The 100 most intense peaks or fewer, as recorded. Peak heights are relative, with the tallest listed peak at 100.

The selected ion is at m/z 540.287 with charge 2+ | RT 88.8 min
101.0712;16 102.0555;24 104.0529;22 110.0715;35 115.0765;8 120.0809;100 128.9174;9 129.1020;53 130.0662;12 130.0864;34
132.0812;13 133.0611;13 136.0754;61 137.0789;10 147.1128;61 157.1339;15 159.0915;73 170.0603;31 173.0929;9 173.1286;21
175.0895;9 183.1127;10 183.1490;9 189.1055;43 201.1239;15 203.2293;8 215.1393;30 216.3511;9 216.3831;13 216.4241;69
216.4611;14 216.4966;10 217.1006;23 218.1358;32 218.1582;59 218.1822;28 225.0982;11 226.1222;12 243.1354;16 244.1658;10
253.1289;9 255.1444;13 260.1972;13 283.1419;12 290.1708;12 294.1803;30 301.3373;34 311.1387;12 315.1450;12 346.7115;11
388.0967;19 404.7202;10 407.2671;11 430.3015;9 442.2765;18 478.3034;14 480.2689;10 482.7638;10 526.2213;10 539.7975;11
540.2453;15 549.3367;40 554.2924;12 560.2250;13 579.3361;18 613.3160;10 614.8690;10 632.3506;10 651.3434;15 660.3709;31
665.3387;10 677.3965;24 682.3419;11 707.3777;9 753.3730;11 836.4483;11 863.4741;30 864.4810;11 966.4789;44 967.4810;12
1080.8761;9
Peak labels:
| m/z | ion |
|---|---|
| 147.1128 | y1 +K |
| 294.1803 | y2 +F |
| 407.2671 | y3 +I |
| 478.3034 | y4 +A |
| 549.3367 | y5 +A |
| 677.3965 | y6 +Q |
| 863.4741 | y7 +W |
| 966.4789 | y8 +C |
| 217.1006 | b2 +IC |
| 129.1020 | y1-H2O |
| 130.0864 | y1-NH3 |
| 660.3709 | y6-NH3 |
| 189.1055 | a2 |
| 101.0712 | imm(Q) |
| 120.0809 | imm(F) |
| 159.0915 | imm(W) |
| 864.4810 | y7 13C |
| 967.4810 | y8 13C |
Best match: ICWQAAIFK (confidence 99%)
Mods: none; Chemical formula: C52H78N12O11S; Monoisotopic mass: 1078.5634 Da; Share of listed intensity explained: 39%; Bond coverage: 8 of 8; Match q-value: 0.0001; From protein: Phosphatidylinositol 4-kinase alpha (Pi4ka, E9Q3L2); Protein positions: 1845-1853; Neutral mass: 1078.559 Da; Order not fixed by the main ion series: none

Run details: The sample under study is from Mus musculus. Recorded for this sample: strain: C57BL/10J; extract: SDS lysate, MED FASP LysC and trypsin digest. Digestion of the proteins employed trypsin. The mass spectrometer used was Q Exactive HF, with HCD as the fragmentation method.